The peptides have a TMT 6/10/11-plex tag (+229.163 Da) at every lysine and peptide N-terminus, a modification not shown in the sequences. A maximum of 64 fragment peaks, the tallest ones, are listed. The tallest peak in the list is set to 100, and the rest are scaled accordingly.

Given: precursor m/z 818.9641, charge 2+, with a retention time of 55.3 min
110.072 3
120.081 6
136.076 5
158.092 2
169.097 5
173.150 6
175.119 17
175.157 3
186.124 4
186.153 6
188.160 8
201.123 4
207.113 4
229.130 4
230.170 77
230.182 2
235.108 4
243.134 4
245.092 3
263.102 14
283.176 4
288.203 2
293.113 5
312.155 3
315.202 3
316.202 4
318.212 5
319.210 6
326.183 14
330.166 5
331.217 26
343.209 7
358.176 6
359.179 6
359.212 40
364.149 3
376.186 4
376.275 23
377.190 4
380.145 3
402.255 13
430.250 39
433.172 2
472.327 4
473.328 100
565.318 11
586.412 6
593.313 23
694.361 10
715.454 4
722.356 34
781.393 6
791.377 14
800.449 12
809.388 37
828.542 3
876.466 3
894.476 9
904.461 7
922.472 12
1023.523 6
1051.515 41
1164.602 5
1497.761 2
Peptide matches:
1) EAYESIEIPK: 99%
Modifications: only the fixed ones
Chemical formula: C69[13C]8H123N13[15N]2O23
Source protein: ATP synthase subunit d, mitochondrial (KIW84_065019, A0A9D4WDD3)
Taxon: Pisum sativum
Neutral mass: 1635.914 Da
Peak assignments:
* 473.328 = y2
* 230.170 = whole tag
* 1051.515 = b7
* 359.212 = b1
* 430.250 = b2
* 809.388 = b5
* 722.356 = b4
* 331.217 = a1
* 593.313 = b3
* 376.275 = y1
* 791.377 = b5-H2O
* 402.255 = a2
* 922.472 = b6
* 565.318 = a3
* 694.361 = a4
* 894.476 = a6
* 904.461 = b6-H2O
* 586.412 = y3
* 781.393 = a5
* 1023.523 = a7
* 330.166 = ESI internal
* 136.076 = Imm-Y
* 293.113 = YE internal
* 1164.602 = b8
* 243.134 = IE internal
* 207.113 = AY-CO internal
* 715.454 = y4
* 201.123 = SI internal
* 235.108 = AY internal
* 312.155 = ESI-H2O internal
* 364.149 = AYE internal
* 828.542 = y5
* 380.145 = YES internal

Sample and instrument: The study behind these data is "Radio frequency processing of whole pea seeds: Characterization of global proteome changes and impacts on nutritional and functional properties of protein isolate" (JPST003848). The sample was obtained from Lathyrus oleraceus subsp. oleraceus. The sample: material: seed protein isolate. Protease for the digest: trypsin. Acquisition: HCD on Q Exactive.